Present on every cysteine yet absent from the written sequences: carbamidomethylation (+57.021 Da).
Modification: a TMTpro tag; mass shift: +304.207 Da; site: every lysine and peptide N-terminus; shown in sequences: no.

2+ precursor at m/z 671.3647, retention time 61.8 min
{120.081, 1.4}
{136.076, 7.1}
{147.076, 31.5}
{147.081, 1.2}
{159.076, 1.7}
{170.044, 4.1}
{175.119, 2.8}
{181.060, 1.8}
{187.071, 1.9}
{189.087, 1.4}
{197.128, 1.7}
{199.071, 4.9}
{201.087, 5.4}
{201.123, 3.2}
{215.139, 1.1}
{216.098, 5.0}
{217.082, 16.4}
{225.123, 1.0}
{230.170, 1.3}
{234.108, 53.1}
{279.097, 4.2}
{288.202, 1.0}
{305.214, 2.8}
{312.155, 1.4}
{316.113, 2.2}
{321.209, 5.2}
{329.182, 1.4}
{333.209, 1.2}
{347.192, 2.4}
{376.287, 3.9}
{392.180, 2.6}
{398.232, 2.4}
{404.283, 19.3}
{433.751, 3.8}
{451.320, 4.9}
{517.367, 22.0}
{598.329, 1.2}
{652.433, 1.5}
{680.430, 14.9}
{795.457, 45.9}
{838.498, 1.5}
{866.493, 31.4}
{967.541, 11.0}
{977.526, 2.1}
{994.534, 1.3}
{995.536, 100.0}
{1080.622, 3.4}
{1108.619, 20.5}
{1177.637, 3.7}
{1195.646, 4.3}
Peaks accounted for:
m/z 147.08: y1
m/z 234.11: y2
m/z 347.19: y3
m/z 404.28: b1
m/z 517.37: b2
m/z 680.43: b3
m/z 795.46: b4
m/z 866.49: b5
m/z 995.54: b6
m/z 1108.62: b7
m/z 1195.65: b8
m/z 216.10: y2-18
m/z 217.08: y2-17
m/z 329.18: y3-18
m/z 977.53: b6-18
m/z 1177.64: b8-18
m/z 376.29: a1
m/z 652.43: a3
m/z 838.50: a5
m/z 967.54: a6
m/z 1080.62: a7
m/z 159.08: internal DA-28
m/z 187.07: internal DA
m/z 201.09: internal AE
m/z 201.12: internal IS
m/z 279.10: internal YD
m/z 316.11: internal DAE
m/z 392.18: internal LYD
m/z 136.08: Imm-Y
m/z 305.21: intact tag
Top candidate: VLYDAEISQ
Certainty: 75%
Not ruled out: VLYDAELSQ, probability 25%
Neutral mass: 1340.715 Da

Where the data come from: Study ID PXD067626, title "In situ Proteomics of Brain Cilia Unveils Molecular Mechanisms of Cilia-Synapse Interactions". Organism(s): Mus musculus. Cleaved with trypsin. Fragmentation method: HCD.